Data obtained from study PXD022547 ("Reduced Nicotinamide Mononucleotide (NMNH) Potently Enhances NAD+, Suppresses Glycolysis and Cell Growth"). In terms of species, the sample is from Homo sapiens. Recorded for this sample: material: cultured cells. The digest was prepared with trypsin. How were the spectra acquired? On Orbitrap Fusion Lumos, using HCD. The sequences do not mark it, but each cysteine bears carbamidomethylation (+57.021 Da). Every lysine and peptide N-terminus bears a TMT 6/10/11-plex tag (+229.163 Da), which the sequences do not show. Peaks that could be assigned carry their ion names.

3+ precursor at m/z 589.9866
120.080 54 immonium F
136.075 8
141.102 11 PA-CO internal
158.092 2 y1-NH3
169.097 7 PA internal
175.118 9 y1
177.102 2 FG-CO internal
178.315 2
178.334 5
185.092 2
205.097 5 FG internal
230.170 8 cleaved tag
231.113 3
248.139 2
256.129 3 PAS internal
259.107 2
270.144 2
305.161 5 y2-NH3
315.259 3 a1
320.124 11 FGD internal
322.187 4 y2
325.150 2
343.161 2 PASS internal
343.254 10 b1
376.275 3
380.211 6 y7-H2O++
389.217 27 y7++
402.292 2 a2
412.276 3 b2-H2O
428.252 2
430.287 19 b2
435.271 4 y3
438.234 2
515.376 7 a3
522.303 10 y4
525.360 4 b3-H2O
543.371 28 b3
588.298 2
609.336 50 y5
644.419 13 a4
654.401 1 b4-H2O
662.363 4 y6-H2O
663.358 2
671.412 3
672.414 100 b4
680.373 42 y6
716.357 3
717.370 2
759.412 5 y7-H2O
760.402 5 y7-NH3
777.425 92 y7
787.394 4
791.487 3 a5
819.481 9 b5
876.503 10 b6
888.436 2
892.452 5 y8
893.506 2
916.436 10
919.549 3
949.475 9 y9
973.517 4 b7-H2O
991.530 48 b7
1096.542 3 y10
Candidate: LSLEFGDPASSLFR - 99%
Protein match: 2',5'-phosphodiesterase 12 (PDE12, Q6L8Q7)
Residues: 183-196
Taxon: Homo sapiens
Measured neutral mass: 1766.938 Da
Residues the ladder does not order: none